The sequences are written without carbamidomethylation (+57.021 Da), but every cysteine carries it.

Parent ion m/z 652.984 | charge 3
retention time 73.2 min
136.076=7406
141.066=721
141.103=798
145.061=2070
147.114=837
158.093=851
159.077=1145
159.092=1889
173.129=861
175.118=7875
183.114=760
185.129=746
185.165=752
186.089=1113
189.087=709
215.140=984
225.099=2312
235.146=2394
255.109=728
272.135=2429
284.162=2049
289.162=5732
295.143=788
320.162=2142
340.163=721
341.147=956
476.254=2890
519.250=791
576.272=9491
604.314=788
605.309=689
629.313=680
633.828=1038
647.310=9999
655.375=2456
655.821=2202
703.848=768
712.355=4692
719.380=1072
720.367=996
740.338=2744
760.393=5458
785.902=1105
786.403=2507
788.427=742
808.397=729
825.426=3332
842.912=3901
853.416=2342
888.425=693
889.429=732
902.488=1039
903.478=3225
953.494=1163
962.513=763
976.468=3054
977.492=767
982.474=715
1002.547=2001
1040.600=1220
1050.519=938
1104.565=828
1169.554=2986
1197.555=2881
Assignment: none found
Neutral mass: 1955.930 Da

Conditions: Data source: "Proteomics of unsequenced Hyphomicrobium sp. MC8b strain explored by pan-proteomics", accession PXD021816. The sample was taken from Hyphomicrobium sp. MC8b. Digestion protease: trypsin. Which instrument? Q Exactive HF.